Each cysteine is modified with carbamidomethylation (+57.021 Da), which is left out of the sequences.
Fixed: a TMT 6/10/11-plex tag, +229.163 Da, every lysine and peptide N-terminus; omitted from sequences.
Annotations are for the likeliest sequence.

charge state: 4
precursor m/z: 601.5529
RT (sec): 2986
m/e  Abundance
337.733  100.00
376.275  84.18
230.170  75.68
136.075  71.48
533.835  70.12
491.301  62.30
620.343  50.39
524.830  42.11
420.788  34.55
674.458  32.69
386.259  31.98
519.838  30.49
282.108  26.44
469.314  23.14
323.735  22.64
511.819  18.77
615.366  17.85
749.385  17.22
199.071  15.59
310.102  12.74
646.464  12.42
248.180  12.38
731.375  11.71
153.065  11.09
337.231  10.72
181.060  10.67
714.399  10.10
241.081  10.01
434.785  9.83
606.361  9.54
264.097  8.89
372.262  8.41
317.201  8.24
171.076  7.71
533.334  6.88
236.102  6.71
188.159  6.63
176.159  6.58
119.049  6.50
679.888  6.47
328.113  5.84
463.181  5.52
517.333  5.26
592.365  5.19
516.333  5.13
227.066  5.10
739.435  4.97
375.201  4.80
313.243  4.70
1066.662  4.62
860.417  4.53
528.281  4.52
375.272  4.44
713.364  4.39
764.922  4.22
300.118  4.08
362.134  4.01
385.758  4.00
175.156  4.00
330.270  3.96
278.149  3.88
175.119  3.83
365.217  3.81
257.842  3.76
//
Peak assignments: [(376.275, "y1 +K"), (491.301, "y2 +D"), (620.343, "y3 +E"), (749.385, "y4 +E"), (317.201, "b1 +S"), (674.458, "b2 +K"), (337.733, "b2++"), (386.259, "b3++ +P"), (434.785, "b4++ +P"), (1066.662, "b6 +PT"), (533.835, "b6++"), (615.366, "b7++ +Y"), (679.888, "b8++ +E"), (731.375, "y4-H2O"), (860.417, "y5-H2O"), (524.830, "b6-H2O++"), (606.361, "b7-H2O++"), (714.399, "b9-H3PO4++"), (646.464, "a2"), (136.075, "imm Y"), (230.170, "intact tag")]
Top hit: SKPPPTYES(+79.97)EEEDK
Reliability: 0.95
Competing matches: -
Calculated mass: 2402.1863 Da
Explained intensity: 65%
Bonds covered: 11 of 13
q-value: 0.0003
Protein match: Bromodomain-containing protein 4 (BRD4, O60885)
Residues: 593-606
Order not fixed by the main ion series: P5-T6, S9-E10

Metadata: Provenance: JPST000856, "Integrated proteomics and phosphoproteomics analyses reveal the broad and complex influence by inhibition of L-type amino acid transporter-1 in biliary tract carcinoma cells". Taxonomy: Homo sapiens. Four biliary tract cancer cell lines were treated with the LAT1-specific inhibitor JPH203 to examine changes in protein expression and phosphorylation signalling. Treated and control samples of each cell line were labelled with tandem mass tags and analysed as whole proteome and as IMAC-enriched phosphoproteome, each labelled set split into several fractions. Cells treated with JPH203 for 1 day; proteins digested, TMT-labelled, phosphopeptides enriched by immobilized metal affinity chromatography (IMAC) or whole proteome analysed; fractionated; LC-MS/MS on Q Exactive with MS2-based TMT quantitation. The sample: strain: KKU-100; material: biliary tract cancer cells; extract: IMAC phosphopeptide enrichment. The peptides come from proteins digested with trypsin. The instrument in this experiment was Q Exactive.